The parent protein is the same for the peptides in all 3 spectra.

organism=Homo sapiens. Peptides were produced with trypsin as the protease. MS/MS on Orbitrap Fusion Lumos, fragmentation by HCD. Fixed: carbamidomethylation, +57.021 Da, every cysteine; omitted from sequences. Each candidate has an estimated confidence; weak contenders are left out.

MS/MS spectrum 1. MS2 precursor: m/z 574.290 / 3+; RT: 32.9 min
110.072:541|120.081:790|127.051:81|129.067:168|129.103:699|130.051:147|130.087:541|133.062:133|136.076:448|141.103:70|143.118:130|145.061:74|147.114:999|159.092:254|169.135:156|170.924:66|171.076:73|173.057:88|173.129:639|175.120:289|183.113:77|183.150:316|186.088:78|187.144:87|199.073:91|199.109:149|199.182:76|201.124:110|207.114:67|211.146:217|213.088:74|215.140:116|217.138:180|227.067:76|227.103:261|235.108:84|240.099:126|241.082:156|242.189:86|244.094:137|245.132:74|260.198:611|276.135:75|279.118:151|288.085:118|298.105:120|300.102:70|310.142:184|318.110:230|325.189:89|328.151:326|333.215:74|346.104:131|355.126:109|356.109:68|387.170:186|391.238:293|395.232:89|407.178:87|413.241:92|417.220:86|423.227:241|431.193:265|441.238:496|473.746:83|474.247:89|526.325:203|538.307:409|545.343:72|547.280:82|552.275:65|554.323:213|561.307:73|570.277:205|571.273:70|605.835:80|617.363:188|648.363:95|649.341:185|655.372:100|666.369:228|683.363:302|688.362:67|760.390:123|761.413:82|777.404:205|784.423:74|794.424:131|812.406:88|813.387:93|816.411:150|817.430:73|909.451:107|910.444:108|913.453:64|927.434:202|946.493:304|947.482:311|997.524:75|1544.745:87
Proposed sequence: IPETLEEDQQFMLK
Reliability: almost certain, 99%
Not ruled out: -
Annotation:
147.114  y1
120.081  immonium F
129.103  y1-H2O
260.198  y2
130.087  y1-NH3
441.238  b4
538.307  y4
328.151  PET internal
183.150  a2
683.363  b6
391.238  y3
423.227  b4-H2O
666.369  y5
211.146  b2
554.323  b5
570.277  PETLE internal
777.404  y6-NH3
526.325  a5
927.434  b8
649.341  y5-NH3
310.142  PET-H2O internal
794.424  y6
909.451  y7
655.372  a6
413.241  a4
812.406  b7
407.178  QFM internal
242.189  y2-H2O

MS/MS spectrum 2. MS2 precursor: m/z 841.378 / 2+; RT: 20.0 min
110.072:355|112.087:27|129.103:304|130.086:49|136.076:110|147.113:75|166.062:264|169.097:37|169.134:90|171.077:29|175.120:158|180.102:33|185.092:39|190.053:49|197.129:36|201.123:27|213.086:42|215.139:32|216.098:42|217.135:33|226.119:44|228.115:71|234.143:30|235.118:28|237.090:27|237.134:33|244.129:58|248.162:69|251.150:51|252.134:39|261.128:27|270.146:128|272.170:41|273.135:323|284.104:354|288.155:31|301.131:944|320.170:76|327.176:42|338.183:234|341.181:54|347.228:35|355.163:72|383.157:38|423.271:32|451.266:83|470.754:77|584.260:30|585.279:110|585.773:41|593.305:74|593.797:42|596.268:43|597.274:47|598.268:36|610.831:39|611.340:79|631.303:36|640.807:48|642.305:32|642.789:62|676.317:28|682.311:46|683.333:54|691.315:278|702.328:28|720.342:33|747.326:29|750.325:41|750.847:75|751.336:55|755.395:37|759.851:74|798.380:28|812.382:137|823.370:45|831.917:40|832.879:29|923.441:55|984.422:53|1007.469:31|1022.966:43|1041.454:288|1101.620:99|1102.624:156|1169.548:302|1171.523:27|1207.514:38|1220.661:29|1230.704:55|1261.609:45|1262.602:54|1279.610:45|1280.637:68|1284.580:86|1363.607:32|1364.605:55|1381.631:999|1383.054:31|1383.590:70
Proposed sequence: YHPDKGGDEVMFMR
Reliability: almost certain, 99%
Not ruled out: -
Annotation:
1381.631  y12
301.131  b2
110.072  immonium H
273.135  a2
1169.548  y10
1041.454  y9
691.315  y12^2
175.120  y1
812.382  y6
136.076  immonium Y
585.279  y10^2
1284.580  y11
750.847  y13-H2O^2
759.851  y13^2
642.789  y11^2
244.129  DK internal
751.336  y13-NH3^2
1364.605  y12-NH3
683.333  y5
341.181  PDK internal
984.422  y8
682.311  y12-H2O^2
213.086  PD internal
185.092  PD-CO internal
1363.607  y12-H2O
235.118  HP internal
112.087  immonium R-NH3

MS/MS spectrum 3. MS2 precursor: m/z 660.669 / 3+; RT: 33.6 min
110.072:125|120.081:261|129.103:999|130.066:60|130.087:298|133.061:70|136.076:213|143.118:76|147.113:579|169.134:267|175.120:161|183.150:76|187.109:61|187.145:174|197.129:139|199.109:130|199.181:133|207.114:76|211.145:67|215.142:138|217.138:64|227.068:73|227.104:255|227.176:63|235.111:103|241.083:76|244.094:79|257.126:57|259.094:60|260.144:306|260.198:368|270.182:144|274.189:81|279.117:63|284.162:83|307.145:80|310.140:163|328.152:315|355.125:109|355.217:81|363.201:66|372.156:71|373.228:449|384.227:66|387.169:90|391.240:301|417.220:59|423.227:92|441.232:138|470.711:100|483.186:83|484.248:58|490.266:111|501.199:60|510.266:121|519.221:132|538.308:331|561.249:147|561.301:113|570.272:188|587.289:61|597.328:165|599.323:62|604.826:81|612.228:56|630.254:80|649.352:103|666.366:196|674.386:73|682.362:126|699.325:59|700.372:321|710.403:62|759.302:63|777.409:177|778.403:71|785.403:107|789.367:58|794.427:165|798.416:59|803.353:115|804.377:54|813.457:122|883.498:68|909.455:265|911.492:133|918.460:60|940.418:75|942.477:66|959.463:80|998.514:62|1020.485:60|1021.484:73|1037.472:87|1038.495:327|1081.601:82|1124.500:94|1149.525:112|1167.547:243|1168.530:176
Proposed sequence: MKIPETLEEDQQFMLK
Reliability: almost certain, 99%
Not ruled out: -
Annotation:
129.103  y1-H2O
147.113  y1
373.228  b3
260.198  y2
538.308  y4
1038.495  y8
700.372  b6
328.152  PET internal
260.144  b2
391.240  y3
130.087  y1-NH3
909.455  y7
120.081  immonium F
1167.547  y9
666.366  y5
794.427  y6
310.140  PET-H2O internal
519.221  DQQF internal
682.362  b6-H2O
813.457  b7
1149.525  y9-H2O
355.217  b3-H2O
1021.484  y8-H2O iso1
372.156  DQQ internal
599.323  b5
501.199  EDQQ internal
1020.485  y8-H2O
699.325  PETLEE internal

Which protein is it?
Translocation protein SEC63 homolog (SEC63, Q9UGP8).

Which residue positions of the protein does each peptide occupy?
YHPDKGGDEVMFMR (131-144), MKIPETLEEDQQFMLK (312-327), IPETLEEDQQFMLK (314-327).

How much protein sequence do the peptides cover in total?
30 of the 760 residues, or 4%.